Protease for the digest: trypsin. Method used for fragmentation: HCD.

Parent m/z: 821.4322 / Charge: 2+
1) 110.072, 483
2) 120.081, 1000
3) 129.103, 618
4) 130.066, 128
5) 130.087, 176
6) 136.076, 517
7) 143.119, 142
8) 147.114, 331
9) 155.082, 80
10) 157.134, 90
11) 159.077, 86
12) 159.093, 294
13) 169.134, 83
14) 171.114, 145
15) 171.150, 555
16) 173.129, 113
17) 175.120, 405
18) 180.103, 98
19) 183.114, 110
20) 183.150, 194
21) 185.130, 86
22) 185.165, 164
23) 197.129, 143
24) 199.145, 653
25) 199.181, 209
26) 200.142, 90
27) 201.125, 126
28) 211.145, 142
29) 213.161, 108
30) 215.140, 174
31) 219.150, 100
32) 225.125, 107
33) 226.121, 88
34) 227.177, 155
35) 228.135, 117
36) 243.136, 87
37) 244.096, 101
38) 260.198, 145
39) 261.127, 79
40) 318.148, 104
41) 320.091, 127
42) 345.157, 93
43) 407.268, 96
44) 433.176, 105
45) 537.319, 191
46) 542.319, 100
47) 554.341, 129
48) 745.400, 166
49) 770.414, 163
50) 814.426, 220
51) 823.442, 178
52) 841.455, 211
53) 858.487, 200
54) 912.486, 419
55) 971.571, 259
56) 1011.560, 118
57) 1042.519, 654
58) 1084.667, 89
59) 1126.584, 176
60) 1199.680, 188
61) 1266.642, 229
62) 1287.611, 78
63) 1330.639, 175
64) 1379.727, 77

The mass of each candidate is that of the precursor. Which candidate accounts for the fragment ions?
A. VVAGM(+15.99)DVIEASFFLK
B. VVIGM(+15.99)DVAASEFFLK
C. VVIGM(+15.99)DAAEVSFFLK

Answer: B

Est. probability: 99%
Assigned peaks: immonium F 120.08 | y1-H2O 129.10 | y1-NH3 130.09 | y1 147.11 | a2 171.15 | b2 199.15 | y2 260.20 | internal-IGM(+15.99) 318.15 | internal-GM(+15.99)D 320.09 | y3 407.27 | internal-IGM(+15.99)D 433.18 | y4 554.34 | y6 770.41 | y7-H2O 823.44 | y7 841.46 | y8 912.49 | y9 1011.56 | y10 1126.58 | y12-CH4SO 1266.64 | y12 1330.64 | y13-CH4SO 1379.73